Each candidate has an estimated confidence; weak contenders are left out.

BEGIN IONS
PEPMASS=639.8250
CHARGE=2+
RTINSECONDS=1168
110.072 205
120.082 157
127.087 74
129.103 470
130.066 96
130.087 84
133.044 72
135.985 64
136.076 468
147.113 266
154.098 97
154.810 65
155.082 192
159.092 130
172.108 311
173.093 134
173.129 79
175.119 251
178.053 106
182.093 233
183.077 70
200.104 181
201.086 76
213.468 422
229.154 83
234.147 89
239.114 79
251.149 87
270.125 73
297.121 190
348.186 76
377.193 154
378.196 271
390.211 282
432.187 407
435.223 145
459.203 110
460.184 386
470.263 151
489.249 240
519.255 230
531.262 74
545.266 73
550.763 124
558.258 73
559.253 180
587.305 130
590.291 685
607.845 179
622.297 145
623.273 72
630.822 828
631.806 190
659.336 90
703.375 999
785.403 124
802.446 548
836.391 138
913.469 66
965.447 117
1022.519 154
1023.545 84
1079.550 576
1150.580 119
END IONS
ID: QAGGYVIAE[Carbamidomethyl]GTR [speculative, 25%]
Marked peaks:
136.08 Y immonium
172.11 a_2
175.12 y_1
182.09 b_2-H2O
183.08 b_2-NH3
200.10 b_2
239.11 b_3-H2O
297.12 b_4-NH3
459.20 b_5-H2O
460.18 b_5-NH3
470.26 int. VIAE[Carbamidomethyl]
519.26 y_4
559.25 b_6-NH3
590.29 y_5
630.82 precursor-H2O(2+)
703.38 y_6
802.45 y_7
1079.55 y_10
1150.58 y_11

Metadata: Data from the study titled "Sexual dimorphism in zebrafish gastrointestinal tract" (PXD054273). The sample under study is from Danio rerio. Enzyme used for proteolysis: trypsin. Fragmentation: HCD; instrument: Q Exactive HF.